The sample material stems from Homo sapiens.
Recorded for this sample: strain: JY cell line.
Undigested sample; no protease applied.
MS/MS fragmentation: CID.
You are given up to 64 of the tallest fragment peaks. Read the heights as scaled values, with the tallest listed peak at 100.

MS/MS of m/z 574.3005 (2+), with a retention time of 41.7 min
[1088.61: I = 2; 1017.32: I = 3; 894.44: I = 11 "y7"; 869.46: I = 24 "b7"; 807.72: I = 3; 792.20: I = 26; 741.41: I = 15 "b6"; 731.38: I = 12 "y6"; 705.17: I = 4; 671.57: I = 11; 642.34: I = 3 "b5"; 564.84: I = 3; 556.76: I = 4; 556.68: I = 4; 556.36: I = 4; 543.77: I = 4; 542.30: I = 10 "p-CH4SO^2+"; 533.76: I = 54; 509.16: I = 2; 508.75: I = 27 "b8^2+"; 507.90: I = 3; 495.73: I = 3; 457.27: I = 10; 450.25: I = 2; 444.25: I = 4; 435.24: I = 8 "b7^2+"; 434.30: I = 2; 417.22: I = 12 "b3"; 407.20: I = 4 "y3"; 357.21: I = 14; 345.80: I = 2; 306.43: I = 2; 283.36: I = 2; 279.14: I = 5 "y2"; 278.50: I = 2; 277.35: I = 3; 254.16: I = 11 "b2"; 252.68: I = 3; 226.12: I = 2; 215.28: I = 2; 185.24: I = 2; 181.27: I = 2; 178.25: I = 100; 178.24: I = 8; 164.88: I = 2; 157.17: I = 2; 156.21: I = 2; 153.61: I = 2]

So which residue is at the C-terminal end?
Leucine or isoleucine (L/I)

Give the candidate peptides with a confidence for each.
RPYPQVQM(ox)L
Reliability: secure, 99%